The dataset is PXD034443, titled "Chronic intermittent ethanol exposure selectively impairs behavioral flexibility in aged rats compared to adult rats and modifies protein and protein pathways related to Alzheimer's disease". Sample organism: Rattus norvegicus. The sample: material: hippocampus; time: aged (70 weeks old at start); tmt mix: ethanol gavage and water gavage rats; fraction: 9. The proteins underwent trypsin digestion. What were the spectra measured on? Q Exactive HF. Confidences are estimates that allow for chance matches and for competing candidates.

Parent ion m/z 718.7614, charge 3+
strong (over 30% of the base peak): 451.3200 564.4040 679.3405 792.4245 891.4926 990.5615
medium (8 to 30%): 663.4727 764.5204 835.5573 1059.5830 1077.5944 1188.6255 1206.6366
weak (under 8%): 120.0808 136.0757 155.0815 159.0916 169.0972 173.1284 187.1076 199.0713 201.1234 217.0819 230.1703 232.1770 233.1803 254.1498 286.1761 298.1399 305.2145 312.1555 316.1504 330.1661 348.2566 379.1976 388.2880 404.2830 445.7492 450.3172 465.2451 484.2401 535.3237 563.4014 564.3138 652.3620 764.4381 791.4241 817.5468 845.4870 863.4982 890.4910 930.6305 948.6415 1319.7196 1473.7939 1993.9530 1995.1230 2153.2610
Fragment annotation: 451.3200 -> y1, 564.4040 -> y2, 663.4727 -> y3, 764.5204 -> y4, 835.5573 -> y5, 948.6415 -> y6, 465.2451 -> b1, 564.3138 -> b2, 679.3405 -> b3, 792.4245 -> b4, 891.4926 -> b5, 990.5615 -> b6, 1077.5944 -> b7, 1206.6366 -> b8, 1319.7196 -> b9, 817.5468 -> y5-H2O, 930.6305 -> y6-H2O, 1059.5830 -> b7-H2O, 1188.6255 -> b8-H2O, 1473.7939 -> b11-H2O, 863.4982 -> a5, 169.0972 -> internal VS-H2O, 173.1284 -> internal TV-CO, 187.1076 -> internal VS, 199.0713 -> internal SE-H2O, 201.1234 -> internal TV, 217.0819 -> internal SE, 286.1761 -> internal VVS, 298.1399 -> internal VSE-H2O, 312.1555 -> internal SEL-H2O, 316.1504 -> internal VSE, 330.1661 -> internal SEL, 305.2145 -> tag ion
Top hit: [+304.2071]-C[+57.0215]VDLVVSELATVIK[+304.2071] (confident, 99%)
Theoretical neutral mass: 2153.2627 Da | Error: -0.1 ppm | Intensity explained: 90% | Protein match: Isoform 2 of Dynamin-2 (Dnm2, P39052-2)